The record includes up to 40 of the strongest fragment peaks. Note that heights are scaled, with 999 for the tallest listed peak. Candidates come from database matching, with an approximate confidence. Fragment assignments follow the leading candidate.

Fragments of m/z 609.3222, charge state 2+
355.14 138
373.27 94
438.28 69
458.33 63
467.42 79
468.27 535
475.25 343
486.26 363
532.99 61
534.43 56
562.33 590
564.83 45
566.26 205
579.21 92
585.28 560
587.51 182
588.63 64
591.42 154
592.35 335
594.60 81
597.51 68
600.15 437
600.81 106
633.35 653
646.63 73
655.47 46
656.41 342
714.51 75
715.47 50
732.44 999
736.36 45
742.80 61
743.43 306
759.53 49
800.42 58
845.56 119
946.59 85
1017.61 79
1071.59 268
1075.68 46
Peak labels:
y4	475.25
y5	562.33
y6	633.35
y7	732.44
y8	845.56
y9	946.59
y10	1075.68
b3	373.27
b4	486.26
b5	585.28
b6	656.41
b7	743.43
b10	1071.59
y7-H2O	714.51
b3-H2O	355.14
b4-H2O	468.27
parent-H2O 2+	600.15
Matches:
- (carb)-VETLVASDNVK, probability 90%
PTMs: carbamylation on the N-terminus
Theoretical neutral mass: 1216.6299 Da
Error: -0.1 ppm
Bond coverage: 8 of 10
From protein: Ribose import binding protein RbsB (rbsB, P36949)
Position in protein: 133-143
Observed mass: 1216.630 Da
Order not shown by the fragments: D8-V10

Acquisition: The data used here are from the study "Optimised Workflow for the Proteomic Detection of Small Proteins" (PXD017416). Taxon: Bacillus subtilis subsp. subtilis str. 168. Recorded for this sample: strain: 168 trp+; material: cells; extract: Lys-C digest; method: LTQ Orbitrap Elite, CID. Frag. method: CID. The fragment scans are low resolution (about ±0.5 m/z).